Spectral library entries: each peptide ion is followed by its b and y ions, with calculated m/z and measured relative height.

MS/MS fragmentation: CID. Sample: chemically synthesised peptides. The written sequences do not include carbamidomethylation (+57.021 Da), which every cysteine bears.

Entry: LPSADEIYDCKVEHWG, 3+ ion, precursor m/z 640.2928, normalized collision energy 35
200.092, 2 "y3 2+"
211.144, 8 "b2"
262.119, 7 "y2"
298.176, 2 "b3"
314.148, 1 "y5 2+"
369.213, 5 "b4"
378.195, 3 "y6 2+"
399.178, 8 "y3"
458.211, 35 "y7 2+"
484.240, 8 "b5"
515.724, 8 "y8 2+"
528.220, 7 "y4"
597.256, 24 "y9 2+"
613.283, 29 "b6"
627.289, 10 "y5"
653.798, 15 "y10 2+"
696.329, 6 "b12 2+"
718.319, 19 "y11 2+"
726.367, 5 "b7"
755.383, 5 "y6"
760.851, 4 "b13 2+"
775.833, 15 "y12 2+"
811.351, 21 "y13 2+"
829.380, 52 "b14 2+"
854.867, 100 "y14 2+"
889.430, 4 "b8"
903.394, 57 "y15 2+"
915.414, 6 "y7"
922.420, 2 "b15 2+"
1004.457, 20 "b9"
1030.441, 3 "y8"
1164.488, 2 "b10"
1193.504, 2 "y9"
1292.583, 1 "b11"
1306.589, 1 "y10"
1435.631, 1 "y11"
1520.694, 1 "b13"

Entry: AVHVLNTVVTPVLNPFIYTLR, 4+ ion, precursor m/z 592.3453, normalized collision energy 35
175.119, 1 "y1"
195.129, 1 "y3 2+"
204.124, 1 "b4 2+"
276.661, 1 "y4 2+"
288.203, 2 "y2"
308.172, 1 "b3"
333.203, 2 "y5 2+"
368.211, 5 "b7 2+"
389.251, 5 "y3"
407.240, 2 "b4"
417.745, 43 "b8 2+"
455.263, 19 "y7 2+"
467.279, 25 "b9 2+"
512.285, 11 "y8 2+"
517.803, 37 "b10 2+"
520.324, 1 "b5"
552.314, 42 "y4"
566.330, 8 "b11 2+"
568.827, 8 "y9 2+"
615.864, 5 "b12 2+"
634.367, 4 "b6"
665.398, 23 "y5"
666.887, 100 "y11 2+"
717.411, 61 "y12 2+"
729.427, 17 "b14 2+"
735.415, 17 "b7"
765.779, 2 "y20 3+"
766.945, 68 "y13 2+"
777.954, 3 "b15 2+"
812.466, 3 "y6"
816.480, 6 "y14 2+"
834.483, 20 "b8"
851.488, 7 "b16 2+"
908.030, 1 "b17 2+"
909.519, 8 "y7"
924.025, 1 "y16 2+"
933.552, 9 "b9"
980.567, 1 "y17 2+"
989.562, 1 "b18 2+"
1023.562, 3 "y8"
1030.101, 1 "y18 2+"
1034.599, 3 "b10"
1131.652, 1 "b11"
1136.646, 1 "y9"
1332.767, 1 "y11"
1343.805, 1 "b13"

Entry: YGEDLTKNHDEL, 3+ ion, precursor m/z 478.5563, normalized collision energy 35
221.092, 5 "b2"
261.145, 2 "y2"
314.140, 1 "y5 2+"
350.135, 1 "b3"
376.171, 1 "y3"
378.188, 2 "y6 2+"
404.198, 1 "b7 2+"
428.712, 9 "y7 2+"
461.219, 4 "b8 2+"
465.162, 5 "b4"
485.254, 3 "y8 2+"
513.230, 1 "y4"
529.749, 3 "b9 2+"
542.767, 13 "y9 2+"
578.246, 2 "b5"
587.262, 12 "b10 2+"
607.288, 33 "y10 2+"
627.273, 11 "y5"
635.799, 100 "y11 2+"
651.784, 18 "b11 2+"
679.293, 1 "b6"
755.368, 1 "y6"
807.388, 1 "b7"
856.416, 1 "y7"
921.431, 1 "b8"
969.500, 1 "y8"

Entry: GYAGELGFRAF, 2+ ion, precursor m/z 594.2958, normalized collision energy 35
166.086, 1 "y1"
221.092, 17 "b2"
237.123, 38 "y2"
292.129, 19 "b3"
299.161, 1 "y5 2+"
349.151, 6 "b4"
355.703, 1 "y6 2+"
393.224, 57 "y3"
420.224, 1 "y7 2+"
448.735, 3 "y8 2+"
476.238, 38 "b9 2+"
478.193, 33 "b5"
484.253, 39 "y9 2+"
511.756, 89 "b10 2+"
540.293, 58 "y4"
565.785, 3 "y10 2+"
597.314, 2 "y5"
648.299, 27 "b7"
710.398, 88 "y6"
795.367, 33 "b8"
839.441, 20 "y7"
896.462, 52 "y8"
951.468, 100 "b9"
967.500, 28 "y9"
1022.505, 43 "b10"

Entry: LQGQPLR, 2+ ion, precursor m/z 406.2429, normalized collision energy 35
175.119, 2 "y1"
242.150, 42 "b2"
257.161, 1 "y4 2+"
285.672, 1 "y5 2+"
288.203, 1 "y2"
299.171, 3 "b3"
349.701, 12 "y6 2+"
385.256, 19 "y3"
427.230, 9 "b4"
513.314, 4 "y4"
524.283, 1 "b5"
570.336, 100 "y5"
637.367, 2 "b6"
698.394, 2 "y6"

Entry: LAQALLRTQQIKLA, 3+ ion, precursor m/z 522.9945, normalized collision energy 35
166.121, 1 "y3 2+"
185.128, 6 "b2"
203.139, 2 "y2"
313.187, 11 "b3"
331.234, 3 "y3"
350.721, 1 "y6 2+"
383.750, 7 "b7 2+"
384.224, 9 "b4"
434.274, 11 "b8 2+"
444.318, 10 "y4"
479.296, 44 "y8 2+"
497.308, 25 "b5"
498.303, 14 "b9 2+"
535.838, 30 "y9 2+"
562.333, 7 "b10 2+"
572.377, 8 "y5"
592.380, 47 "y10 2+"
610.392, 9 "b6"
618.875, 4 "b11 2+"
627.898, 84 "y11 2+"
682.922, 26 "b12 2+"
691.928, 100 "y12 2+"
700.435, 4 "y6"
727.446, 28 "y13 2+"
739.464, 15 "b13 2+"
766.493, 1 "b7"
801.483, 6 "y7"
867.541, 1 "b8"
957.584, 1 "y8"
995.600, 1 "b9"
1070.668, 1 "y9"
1123.658, 1 "b10"
1183.752, 1 "y10"
1236.742, 1 "b11"

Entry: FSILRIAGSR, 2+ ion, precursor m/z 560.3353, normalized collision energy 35
175.119, 25 "y1"
235.108, 16 "b2"
252.150, 2 "y5 2+"
262.151, 6 "y2"
309.192, 1 "b5 2+"
319.172, 18 "y3"
330.201, 42 "y6 2+"
348.192, 15 "b3"
390.210, 43 "y4"
401.253, 3 "b7 2+"
429.763, 7 "b8 2+"
443.285, 18 "y8 2+"
461.276, 15 "b4"
473.279, 7 "b9 2+"
486.801, 30 "y9 2+"
503.294, 100 "y5"
617.377, 42 "b5"
659.395, 14 "y6"
730.461, 24 "b6"
772.479, 10 "y7"
801.498, 37 "b7"
858.520, 20 "b8"
885.563, 6 "y8"
945.552, 51 "b9"
972.595, 16 "y9"